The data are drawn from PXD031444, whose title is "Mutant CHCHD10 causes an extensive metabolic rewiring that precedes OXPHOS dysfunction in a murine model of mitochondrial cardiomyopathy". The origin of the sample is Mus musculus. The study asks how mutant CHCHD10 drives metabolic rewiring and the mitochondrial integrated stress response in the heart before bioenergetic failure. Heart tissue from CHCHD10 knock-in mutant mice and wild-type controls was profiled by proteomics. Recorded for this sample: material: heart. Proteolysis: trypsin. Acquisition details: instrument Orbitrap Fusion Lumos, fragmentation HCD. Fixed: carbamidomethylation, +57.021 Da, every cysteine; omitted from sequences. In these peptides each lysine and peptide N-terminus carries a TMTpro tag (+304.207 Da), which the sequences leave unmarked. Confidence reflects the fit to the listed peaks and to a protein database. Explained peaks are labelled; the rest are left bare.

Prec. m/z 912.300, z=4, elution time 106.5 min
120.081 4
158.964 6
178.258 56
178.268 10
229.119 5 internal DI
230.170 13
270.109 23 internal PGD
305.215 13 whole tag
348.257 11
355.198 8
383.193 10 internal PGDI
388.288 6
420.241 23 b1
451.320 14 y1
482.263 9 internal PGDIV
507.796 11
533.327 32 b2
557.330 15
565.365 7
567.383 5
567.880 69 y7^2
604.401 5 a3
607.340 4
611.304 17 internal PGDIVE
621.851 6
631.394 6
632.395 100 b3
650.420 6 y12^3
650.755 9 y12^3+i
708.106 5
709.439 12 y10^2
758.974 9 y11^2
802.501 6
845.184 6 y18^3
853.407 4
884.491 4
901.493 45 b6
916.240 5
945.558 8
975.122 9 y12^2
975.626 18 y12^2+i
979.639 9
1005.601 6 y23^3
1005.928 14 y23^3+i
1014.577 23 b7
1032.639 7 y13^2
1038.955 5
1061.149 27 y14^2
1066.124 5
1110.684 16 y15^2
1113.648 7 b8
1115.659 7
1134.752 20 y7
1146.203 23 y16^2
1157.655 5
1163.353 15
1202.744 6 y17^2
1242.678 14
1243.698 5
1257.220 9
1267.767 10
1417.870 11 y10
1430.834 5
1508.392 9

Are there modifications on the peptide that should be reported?
No, nothing to report.

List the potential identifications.
- DIVPGDIVEIAVGDKVPADIRLTSIK 0.99

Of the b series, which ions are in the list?
b1, b2, b3, b6, b7 and b8.

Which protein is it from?
Sarcoplasmic/endoplasmic reticulum calcium ATPase 2 (Atp2a2, O55143), residues 144 to 169.

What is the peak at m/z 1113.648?
m/z 1113.648, ion b8, the first 8 residues (DIVPGDIV), charge 1+.

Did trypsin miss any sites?
2 skipped, after K15 and R21.